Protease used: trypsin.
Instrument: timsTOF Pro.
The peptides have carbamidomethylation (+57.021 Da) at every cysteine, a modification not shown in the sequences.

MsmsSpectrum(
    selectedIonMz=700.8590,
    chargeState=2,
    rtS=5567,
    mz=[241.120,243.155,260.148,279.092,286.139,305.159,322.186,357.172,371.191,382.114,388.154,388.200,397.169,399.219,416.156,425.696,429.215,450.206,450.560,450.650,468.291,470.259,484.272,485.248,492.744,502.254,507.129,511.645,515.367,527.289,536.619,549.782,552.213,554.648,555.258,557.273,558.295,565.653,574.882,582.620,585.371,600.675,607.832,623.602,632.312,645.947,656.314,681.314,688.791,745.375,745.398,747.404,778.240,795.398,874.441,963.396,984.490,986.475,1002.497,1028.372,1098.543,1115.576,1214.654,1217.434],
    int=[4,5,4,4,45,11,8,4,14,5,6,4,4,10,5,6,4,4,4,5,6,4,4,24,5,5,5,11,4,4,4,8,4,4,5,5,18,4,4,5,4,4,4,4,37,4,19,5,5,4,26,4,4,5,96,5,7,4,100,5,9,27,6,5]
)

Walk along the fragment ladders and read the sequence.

Neutral mass 1399.703 Da (precursor m/z 700.8590, 2+).

y ladder, read from the C-terminal end, beginning with water plus a proton (19.018):
y2 322.186: +303.168 = a mass that would fit F + R
y3 485.248: +163.062 = Y
y4 632.312: +147.064 = F
y5 745.398: +113.086 = L/I
y6 874.441: +129.043 = E
y7 1002.497: +128.056 = Q
y8 1115.576: +113.079 = L/I
y9 1214.654: +99.078 = V
What remains between the final y ion and the whole peptide (MH+)? 186.06 = a mass that would fit A + D, or E + G

b ions: N-terminus first, starting mass one proton (1.007):
b ion 286.139: +285.132 = a mass that would fit E + R, or V + W
b ion 399.219: +113.080 = L/I
b ion 527.289: +128.070 = Q
b ion 656.314: +129.025 = E

These steps get as far as [gap 186.06]VLQELFY[gap 303.168], leaving the gaps open. Mass does not tell L from I, so L stands for either.

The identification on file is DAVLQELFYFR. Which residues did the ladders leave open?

186.06 = DA (calculated 186.064)
303.168 = FR (calculated 303.170)
Peptide mass: 1399.714 Da (calculated).

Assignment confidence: firm
Assignments:
mz,ion
322.186,y2 +FR
485.248,y3 +Y
632.312,y4 +F
745.398,y5 +L
874.441,y6 +E
1002.497,y7 +Q
1115.576,y8 +L
558.295,y8++
1214.654,y9 +V
607.832,y9++
286.139,b3 +DAV
399.219,b4 +L
527.289,b5 +Q
656.314,b6 +E
305.159,y2-NH3
429.215,y6-NH3++
984.490,y7-H2O
492.744,y7-H2O++
1098.543,y8-NH3
549.782,y8-NH3++
371.191,internal-LQE
470.259,internal-VLQE
484.272,internal-LQEL